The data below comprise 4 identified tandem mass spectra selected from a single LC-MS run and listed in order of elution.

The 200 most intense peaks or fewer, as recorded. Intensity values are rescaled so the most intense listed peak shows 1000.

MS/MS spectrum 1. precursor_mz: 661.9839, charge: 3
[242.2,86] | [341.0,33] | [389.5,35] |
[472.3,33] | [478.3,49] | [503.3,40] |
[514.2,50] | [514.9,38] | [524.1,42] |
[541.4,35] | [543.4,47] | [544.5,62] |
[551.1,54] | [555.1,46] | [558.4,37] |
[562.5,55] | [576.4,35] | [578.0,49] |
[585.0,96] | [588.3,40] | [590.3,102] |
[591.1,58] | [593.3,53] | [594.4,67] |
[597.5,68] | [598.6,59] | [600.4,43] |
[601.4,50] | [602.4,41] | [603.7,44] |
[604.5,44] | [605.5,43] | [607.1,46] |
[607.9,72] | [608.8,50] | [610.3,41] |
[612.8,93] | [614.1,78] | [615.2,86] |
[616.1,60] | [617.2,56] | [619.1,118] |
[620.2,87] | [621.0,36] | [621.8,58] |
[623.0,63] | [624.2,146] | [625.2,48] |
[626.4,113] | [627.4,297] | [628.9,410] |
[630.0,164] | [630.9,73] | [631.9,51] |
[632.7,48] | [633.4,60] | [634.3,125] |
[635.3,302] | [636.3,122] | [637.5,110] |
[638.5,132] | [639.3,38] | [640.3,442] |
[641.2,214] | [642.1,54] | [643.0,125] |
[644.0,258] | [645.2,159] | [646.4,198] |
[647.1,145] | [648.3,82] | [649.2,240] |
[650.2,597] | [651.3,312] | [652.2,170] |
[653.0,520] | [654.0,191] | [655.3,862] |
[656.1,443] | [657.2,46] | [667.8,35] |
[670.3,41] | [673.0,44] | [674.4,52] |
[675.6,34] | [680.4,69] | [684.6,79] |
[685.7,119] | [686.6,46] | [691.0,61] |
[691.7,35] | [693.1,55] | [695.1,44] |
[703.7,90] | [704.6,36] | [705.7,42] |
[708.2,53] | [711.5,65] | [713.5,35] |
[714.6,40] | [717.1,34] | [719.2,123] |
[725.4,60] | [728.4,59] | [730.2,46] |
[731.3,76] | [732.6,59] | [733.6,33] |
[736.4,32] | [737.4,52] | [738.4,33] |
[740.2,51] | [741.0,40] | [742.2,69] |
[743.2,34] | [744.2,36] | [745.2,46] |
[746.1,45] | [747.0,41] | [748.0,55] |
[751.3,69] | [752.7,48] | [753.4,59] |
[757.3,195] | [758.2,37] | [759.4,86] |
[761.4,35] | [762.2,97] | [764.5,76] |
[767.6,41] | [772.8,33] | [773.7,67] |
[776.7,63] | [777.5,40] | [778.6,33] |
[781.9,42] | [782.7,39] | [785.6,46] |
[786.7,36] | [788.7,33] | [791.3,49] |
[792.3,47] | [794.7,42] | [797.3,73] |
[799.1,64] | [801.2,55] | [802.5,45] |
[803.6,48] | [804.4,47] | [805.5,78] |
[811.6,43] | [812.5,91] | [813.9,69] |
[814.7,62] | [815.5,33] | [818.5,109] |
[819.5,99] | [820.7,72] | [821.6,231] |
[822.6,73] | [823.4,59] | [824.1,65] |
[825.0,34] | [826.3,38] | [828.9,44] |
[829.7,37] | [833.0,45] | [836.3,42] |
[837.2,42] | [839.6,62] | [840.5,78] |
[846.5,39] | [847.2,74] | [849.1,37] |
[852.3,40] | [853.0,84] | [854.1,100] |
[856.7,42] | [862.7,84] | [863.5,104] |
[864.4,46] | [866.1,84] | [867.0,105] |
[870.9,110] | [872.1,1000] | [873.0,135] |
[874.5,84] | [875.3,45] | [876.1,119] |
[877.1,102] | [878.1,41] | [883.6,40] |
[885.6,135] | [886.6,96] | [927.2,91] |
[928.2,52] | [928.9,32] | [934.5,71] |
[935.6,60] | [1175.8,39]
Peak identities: 737.4 = y6 | 627.4 = y10++ | 757.3 = y13++ +GSD | 821.6 = y14++ +E | 872.1 = y15++ +T | 242.2 = b2 +LK | 472.3 = b4 +TE | 731.3 = b7 +GSD | 624.2 = b11++ | 738.4 = y6 13C
Match: LKTEGSDLC[Carbamidomethyl]DKVSEM[Oxidation]QK
Estimated confidence: 99%
Theoretical neutral mass: 1982.9289 Da
Source protein: Dolichyl-diphosphooligosaccharide--protein glycosyltransferase subunit 1 (RPN1, A0A3Q2HGV6)
Observed mass: 1982.930 Da

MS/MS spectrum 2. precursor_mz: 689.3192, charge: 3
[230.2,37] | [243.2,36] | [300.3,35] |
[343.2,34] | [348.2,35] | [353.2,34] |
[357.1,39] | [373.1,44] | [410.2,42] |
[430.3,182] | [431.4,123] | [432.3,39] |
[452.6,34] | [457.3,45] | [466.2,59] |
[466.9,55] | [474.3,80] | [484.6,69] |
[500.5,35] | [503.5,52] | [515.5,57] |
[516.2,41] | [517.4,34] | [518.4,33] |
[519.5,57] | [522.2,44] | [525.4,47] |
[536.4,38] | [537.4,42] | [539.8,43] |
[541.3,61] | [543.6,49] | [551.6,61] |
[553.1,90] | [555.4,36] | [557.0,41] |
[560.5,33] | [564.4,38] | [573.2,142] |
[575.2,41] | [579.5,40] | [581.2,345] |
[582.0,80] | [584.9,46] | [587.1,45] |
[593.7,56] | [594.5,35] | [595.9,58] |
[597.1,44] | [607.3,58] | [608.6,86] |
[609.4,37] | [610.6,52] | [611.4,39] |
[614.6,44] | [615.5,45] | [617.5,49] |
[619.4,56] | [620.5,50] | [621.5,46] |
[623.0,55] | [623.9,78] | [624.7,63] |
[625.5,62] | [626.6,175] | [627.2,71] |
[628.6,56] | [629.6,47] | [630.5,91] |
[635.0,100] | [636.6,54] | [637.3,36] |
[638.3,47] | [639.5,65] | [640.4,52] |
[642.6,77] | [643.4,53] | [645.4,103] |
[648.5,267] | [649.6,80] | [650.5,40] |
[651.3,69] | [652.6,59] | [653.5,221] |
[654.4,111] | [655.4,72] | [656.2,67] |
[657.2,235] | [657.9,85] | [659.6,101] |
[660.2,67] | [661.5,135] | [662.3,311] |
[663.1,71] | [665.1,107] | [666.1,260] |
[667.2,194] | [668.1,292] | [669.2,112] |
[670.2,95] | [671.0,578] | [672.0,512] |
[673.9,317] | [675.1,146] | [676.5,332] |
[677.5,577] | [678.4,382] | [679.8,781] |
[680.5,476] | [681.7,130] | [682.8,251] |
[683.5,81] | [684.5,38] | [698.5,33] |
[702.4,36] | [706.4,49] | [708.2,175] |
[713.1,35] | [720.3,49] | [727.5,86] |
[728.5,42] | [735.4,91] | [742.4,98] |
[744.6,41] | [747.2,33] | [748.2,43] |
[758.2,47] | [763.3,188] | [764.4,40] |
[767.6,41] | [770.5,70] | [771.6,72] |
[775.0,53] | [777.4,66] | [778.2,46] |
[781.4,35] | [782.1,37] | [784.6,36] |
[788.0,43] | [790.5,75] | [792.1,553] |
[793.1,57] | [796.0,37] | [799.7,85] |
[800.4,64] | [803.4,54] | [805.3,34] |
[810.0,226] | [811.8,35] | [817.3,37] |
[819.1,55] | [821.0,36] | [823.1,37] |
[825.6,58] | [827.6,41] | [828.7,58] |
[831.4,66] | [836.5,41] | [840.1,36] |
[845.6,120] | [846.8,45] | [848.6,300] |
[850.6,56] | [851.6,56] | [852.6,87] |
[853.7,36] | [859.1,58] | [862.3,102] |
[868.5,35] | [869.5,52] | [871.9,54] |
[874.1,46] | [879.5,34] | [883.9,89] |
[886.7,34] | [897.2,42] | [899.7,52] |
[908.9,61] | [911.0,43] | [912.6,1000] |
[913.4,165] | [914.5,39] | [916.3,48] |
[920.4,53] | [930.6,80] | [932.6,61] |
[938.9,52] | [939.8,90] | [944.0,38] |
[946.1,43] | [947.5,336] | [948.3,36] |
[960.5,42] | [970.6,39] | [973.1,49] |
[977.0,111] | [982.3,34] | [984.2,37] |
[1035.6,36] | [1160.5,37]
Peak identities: 763.3 = y14++ | 792.1 = y15++ +G | 848.6 = y16++ +L | 883.9 = y17++ +A | 912.6 = y18++ +G | 977.0 = y19++ +E | 243.2 = b2 +LE | 541.3 = b6 | 727.5 = b8 +AD | 845.6 = b17++ | 661.5 = y12-H2O++ | 683.5 = prec-H2O+++ | 728.5 = b8 13C
Match: LEGALGADTTEDGDEKSTEK
Estimated confidence: 90%
Theoretical neutral mass: 2064.9335 Da
Source protein: Myoferlin (MYOF, A0A9L0RZW6)
Observed mass: 2064.936 Da

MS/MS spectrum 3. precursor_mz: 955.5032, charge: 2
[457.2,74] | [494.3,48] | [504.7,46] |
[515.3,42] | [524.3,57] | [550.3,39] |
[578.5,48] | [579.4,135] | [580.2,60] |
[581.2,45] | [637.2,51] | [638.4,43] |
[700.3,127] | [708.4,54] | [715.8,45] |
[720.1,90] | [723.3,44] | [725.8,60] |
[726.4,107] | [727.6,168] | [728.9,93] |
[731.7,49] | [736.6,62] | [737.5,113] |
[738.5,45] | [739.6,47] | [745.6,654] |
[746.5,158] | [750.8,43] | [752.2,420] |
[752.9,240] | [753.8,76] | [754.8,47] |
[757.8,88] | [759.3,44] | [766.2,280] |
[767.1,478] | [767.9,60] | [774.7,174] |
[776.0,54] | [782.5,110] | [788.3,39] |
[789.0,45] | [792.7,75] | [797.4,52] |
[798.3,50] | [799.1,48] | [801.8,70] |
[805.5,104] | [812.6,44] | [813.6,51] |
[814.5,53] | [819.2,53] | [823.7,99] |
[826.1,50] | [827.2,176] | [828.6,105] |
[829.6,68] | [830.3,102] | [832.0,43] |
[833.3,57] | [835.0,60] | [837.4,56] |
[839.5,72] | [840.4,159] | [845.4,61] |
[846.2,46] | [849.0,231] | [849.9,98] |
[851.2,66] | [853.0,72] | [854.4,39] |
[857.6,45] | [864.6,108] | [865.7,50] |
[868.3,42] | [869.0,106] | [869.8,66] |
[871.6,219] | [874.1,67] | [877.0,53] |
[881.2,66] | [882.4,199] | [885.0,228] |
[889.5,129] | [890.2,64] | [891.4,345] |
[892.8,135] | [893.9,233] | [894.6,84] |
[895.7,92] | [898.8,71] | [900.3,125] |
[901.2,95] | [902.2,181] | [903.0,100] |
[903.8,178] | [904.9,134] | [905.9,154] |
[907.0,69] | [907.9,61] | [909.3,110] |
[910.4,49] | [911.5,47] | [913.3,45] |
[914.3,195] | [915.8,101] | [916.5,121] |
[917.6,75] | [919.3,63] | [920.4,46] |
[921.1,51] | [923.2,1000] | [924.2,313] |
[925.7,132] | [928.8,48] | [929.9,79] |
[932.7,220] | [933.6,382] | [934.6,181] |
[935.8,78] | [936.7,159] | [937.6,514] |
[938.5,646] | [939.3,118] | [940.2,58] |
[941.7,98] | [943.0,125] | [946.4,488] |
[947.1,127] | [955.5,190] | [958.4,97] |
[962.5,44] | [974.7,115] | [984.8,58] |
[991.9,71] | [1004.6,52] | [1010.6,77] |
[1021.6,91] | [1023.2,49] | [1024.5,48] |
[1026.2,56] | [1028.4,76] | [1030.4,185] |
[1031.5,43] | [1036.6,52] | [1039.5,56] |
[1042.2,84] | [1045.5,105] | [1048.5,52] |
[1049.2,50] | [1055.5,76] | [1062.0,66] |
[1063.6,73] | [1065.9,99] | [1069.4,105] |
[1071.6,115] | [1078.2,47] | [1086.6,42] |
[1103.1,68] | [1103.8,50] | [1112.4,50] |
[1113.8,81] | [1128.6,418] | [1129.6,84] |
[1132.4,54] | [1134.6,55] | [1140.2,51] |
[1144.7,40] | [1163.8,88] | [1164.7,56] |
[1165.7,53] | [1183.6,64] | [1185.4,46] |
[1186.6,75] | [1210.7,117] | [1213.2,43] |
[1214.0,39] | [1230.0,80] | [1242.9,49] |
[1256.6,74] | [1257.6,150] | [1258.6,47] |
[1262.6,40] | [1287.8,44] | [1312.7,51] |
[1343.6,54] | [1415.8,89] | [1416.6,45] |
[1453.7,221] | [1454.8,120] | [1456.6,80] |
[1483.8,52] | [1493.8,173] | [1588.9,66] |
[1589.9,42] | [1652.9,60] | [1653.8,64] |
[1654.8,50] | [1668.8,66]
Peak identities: 700.3 = y6 | 814.5 = y7 +N | 871.6 = y8 +G | 958.4 = y9 +S | 1071.6 = y10 +L | 1128.6 = y11 +G | 1257.6 = y12 +E | 1453.7 = y14 +PV | 727.6 = y14++ | 1668.8 = y16 +TN | 457.2 = b4 | 782.5 = b7 +PVE | 839.5 = b8 +G | 1039.5 = b10 +LS | 1210.7 = b12 +GN | 1493.8 = b15 +PAD | 1021.6 = b10-H2O | 1588.9 = b16-H2O | 946.4 = prec-H2O++ | 1129.6 = y11 13C | 1258.6 = y12 13C | 1454.8 = y14 13C
Match: LKTNPVEGLSGNPADLER
Estimated confidence: 99%
Theoretical neutral mass: 1908.9905 Da
Source protein: Calcium-transporting ATPase (ATP2B4, A0A9L0R4P2)
Observed mass: 1908.992 Da

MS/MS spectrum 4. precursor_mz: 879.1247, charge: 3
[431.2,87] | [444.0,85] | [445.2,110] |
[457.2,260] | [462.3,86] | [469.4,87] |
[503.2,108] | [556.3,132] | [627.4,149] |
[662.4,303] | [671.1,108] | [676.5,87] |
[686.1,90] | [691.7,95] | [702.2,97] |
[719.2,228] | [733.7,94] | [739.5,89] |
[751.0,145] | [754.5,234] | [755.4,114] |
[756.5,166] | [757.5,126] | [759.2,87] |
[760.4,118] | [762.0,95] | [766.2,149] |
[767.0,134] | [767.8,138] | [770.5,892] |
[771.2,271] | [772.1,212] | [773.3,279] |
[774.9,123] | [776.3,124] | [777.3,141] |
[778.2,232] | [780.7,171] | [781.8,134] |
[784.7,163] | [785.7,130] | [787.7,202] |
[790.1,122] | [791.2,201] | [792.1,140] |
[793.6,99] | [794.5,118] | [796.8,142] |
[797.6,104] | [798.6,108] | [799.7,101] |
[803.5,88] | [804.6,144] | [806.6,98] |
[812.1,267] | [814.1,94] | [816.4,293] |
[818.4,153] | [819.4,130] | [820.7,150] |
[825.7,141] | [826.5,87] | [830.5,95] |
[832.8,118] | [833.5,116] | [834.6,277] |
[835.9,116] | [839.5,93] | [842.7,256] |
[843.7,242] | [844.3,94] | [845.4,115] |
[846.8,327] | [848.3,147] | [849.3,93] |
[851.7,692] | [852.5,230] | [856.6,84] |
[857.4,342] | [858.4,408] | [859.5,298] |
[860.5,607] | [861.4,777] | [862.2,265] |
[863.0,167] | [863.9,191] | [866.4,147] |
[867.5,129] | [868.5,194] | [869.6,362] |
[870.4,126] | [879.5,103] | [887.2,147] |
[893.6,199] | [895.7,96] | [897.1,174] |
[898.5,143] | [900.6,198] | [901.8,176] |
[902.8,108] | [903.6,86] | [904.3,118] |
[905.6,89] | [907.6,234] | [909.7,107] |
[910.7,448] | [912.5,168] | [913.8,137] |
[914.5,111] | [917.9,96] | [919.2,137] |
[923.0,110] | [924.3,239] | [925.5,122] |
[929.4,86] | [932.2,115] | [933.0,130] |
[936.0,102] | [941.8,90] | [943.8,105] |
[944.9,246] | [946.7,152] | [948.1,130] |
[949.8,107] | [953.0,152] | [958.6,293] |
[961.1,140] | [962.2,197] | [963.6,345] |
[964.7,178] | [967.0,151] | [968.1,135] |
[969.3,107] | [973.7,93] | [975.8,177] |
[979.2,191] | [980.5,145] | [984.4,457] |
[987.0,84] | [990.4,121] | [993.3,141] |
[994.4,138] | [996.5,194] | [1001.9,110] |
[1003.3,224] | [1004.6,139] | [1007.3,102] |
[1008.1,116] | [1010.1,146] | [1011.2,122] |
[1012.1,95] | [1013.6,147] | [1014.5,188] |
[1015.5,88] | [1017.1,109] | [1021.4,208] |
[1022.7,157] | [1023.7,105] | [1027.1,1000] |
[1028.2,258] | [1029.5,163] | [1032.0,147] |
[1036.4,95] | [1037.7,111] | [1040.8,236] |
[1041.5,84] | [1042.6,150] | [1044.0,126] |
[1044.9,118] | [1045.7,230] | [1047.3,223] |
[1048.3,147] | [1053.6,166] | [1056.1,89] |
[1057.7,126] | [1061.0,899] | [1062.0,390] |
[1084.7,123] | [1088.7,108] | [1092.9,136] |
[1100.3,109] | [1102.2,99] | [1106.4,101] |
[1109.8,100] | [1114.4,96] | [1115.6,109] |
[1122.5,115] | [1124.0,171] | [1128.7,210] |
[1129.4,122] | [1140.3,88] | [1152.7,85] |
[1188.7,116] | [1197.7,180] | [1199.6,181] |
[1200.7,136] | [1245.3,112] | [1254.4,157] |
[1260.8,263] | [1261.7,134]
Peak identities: 900.6 = y8 | 1013.6 = y9 +L | 1128.7 = y10 +D | 1199.6 = y11 +A | 910.7 = y16++ | 816.4 = b8 | 929.4 = b9 +L | 662.4 = b12++ +HEQ | 1200.7 = y11 13C
Match: KLDGEASDLHEQIADLQAQIAELK
Estimated confidence: 99%
Theoretical neutral mass: 2634.3501 Da
Source protein: Myosin-11 (MYH11, A0A5F5PQB1)
Observed mass: 2634.352 Da

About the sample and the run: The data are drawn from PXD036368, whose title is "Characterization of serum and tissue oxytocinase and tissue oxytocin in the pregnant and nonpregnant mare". Taxon: Equus caballus. Proteins were cut into peptides with trypsin. Instrument | Orbitrap Fusion. MS2 resolution: low (0.5 m/z tolerance).